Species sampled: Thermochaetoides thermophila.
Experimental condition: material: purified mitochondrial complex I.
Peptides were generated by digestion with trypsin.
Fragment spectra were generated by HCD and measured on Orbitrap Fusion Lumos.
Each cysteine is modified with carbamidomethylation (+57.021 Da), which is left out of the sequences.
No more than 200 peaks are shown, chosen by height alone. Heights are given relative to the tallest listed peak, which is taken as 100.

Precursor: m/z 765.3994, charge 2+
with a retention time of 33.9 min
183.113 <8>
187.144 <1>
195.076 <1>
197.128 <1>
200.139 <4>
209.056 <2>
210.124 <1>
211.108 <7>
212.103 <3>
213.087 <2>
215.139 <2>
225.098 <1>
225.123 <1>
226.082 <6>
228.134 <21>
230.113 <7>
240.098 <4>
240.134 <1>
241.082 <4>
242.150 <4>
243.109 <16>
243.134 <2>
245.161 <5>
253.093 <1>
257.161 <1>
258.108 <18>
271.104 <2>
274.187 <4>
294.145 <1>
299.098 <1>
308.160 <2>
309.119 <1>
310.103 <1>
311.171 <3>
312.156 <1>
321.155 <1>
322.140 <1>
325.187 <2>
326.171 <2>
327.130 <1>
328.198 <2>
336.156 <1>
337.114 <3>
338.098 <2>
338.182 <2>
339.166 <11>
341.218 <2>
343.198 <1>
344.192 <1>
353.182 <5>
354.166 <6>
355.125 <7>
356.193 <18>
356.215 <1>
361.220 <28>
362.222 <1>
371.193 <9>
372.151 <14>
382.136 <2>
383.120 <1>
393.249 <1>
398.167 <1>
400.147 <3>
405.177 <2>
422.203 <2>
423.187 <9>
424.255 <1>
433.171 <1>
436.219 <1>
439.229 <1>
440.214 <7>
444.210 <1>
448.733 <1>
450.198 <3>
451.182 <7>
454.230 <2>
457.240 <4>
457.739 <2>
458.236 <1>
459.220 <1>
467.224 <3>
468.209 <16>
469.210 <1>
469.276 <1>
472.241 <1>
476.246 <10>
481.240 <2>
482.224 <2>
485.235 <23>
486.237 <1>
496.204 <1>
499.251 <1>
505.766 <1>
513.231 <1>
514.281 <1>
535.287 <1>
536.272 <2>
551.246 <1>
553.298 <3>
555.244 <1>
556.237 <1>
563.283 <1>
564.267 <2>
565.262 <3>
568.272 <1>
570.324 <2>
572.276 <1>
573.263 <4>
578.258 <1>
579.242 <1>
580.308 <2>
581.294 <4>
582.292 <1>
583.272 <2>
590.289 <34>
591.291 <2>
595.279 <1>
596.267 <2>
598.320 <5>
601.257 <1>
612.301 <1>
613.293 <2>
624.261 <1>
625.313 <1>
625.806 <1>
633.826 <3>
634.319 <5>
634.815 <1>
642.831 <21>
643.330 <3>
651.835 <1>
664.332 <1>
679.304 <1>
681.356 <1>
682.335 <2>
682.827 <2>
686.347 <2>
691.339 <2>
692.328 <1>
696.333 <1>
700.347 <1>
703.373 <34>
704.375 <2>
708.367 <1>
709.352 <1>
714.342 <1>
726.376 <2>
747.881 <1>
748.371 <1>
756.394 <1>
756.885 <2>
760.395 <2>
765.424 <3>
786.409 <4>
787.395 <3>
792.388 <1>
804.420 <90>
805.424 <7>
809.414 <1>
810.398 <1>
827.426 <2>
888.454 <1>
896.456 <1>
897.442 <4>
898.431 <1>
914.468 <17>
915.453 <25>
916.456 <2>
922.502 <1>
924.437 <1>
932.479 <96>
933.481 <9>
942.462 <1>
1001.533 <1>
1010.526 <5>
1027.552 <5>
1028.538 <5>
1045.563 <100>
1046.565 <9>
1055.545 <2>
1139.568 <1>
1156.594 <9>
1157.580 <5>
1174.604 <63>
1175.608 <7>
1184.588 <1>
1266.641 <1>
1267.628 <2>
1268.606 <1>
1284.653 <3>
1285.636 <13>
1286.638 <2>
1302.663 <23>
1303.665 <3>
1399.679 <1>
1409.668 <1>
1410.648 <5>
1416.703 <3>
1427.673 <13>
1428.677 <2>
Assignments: 274.19 y2 +VR, 361.22 y3 +S, 476.25 y4 +D, 590.29 y5 +N, 703.37 y6 +L, 804.42 y7 +T, 932.48 y8 +Q, 1045.56 y9 +L, 1174.60 y10 +E, 1302.66 y11 +Q, 651.84 y11++, 1416.70 y12 +N, 228.13 b2 +LN, 356.19 b3 +Q, 485.24 b4 +E, 598.32 b5 +L, 726.38 b6 +Q, 827.43 b7 +T, 257.16 y2-NH3, 344.19 y3-NH3, 458.24 y4-H2O, 459.22 y4-NH3, 572.28 y5-H2O, 573.26 y5-NH3, 686.35 y6-NH3, 786.41 y7-H2O, 787.40 y7-NH3, 914.47 y8-H2O, 915.45 y8-NH3, 1027.55 y9-H2O, 1028.54 y9-NH3, 514.28 y9-H2O++, 1156.59 y10-H2O, 1157.58 y10-NH3, 1284.65 y11-H2O, 1285.64 y11-NH3, 642.83 y11-H2O++, 1399.68 y12-NH3, 700.35 y12-NH3++, 210.12 b2-H2O, 211.11 b2-NH3, 338.18 b3-H2O, 339.17 b3-NH3, 467.22 b4-H2O, 468.21 b4-NH3, 580.31 b5-H2O, 581.29 b5-NH3, 708.37 b6-H2O, 709.35 b6-NH3, 809.41 b7-H2O, 810.40 b7-NH3, 922.50 b8-H2O, 200.14 a2, 328.20 a3, 457.24 a4, 570.32 a5, 756.39 precursor-H2O++, 756.89 precursor-NH3++, 187.14 int. TL-CO, 197.13 int. TL-H2O, 212.10 int. QT-H2O, 215.14 int. TL, 225.12 int. EL-H2O, 230.11 int. QT, 240.10 int. QE-H2O, 242.15 int. LQ, 243.11 int. NQ, 243.13 int. EL, 258.11 int. QE, 325.19 int. LQT-H2O, 343.20 int. LQT, 353.18 int. QEL-H2O, 371.19 int. QEL, 372.15 int. NQE, 444.21 int. TLND, 472.24 int. ELQT, 499.25 int. QELQ, 362.22 y3 isotope, 469.21 b4-NH3 isotope, 486.24 b4 isotope, 582.29 b5-NH3 isotope, 591.29 y5 isotope, 643.33 y11-H2O++ isotope, 704.38 y6 isotope, 805.42 y7 isotope, 916.46 y8-NH3 isotope, 933.48 y8 isotope, 1046.57 y9 isotope, 1175.61 y10 isotope, 1286.64 y11-NH3 isotope, 1303.67 y11 isotope
Peptide: LNQELQTLNDSVR
Posterior probability: 99%
Modified residues: none | Chemical formula: C63H108N20O24 | Monoisotopic mass: 1528.7845 Da | Error: -0.2 ppm | Share of listed intensity explained: 80% | Organism: Chaetomium thermophilum | Observed mass: 1528.784 Da